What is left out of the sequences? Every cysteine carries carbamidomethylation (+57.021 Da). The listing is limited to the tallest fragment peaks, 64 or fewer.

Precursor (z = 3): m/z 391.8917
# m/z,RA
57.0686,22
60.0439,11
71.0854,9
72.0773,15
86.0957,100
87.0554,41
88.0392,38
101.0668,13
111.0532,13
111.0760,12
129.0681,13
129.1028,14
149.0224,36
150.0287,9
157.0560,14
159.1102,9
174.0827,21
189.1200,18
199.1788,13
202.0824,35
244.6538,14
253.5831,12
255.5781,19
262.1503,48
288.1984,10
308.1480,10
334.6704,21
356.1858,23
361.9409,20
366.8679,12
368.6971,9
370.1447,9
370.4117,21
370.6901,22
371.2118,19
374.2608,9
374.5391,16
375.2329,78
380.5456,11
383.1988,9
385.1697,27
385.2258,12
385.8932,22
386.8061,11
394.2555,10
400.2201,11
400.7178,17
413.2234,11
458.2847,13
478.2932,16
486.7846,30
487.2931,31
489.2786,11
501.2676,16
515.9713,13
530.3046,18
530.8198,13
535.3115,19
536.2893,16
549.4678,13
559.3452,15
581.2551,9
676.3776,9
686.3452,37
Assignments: 262.1503 (y2 +SR), 375.2329 (y3 +L), 559.3452 (y5 +AL), 458.2847 (y8^2 +KLD), 530.3046 (y10^2 +SG), 202.0824 (b2 +NS), 686.3452 (b7), 400.2201 (b8^2 +L), 385.2258 (y7-H2O^2), 334.6704 (b7-H2O^2), 87.0554 (a1), 385.8932 (p-H2O^3), 60.0439 (immonium S), 86.0957 (immonium L/I), 88.0392 (immonium D)
Best hit: NSGKLDALLSR
Certainty: almost certain, 99%
Modifications: none; Molecular formula: C49H88N16O17; Share of listed intensity explained: 40%; Source protein: UTP--glucose-1-phosphate uridylyltransferase (L484_007784, W9S3E1); Position in protein: 209-219; Neutral mass: 1172.653 Da

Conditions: The sample was taken from Morus alba. Conditions of this sample: material: suspension culture cells; extract: total protein, phenol extraction, tryptic digest. The proteins were cleaved with trypsin. Mass spectrometer: 6550 iFunnel Q-TOF LC/MS. Fragmentation method: CID.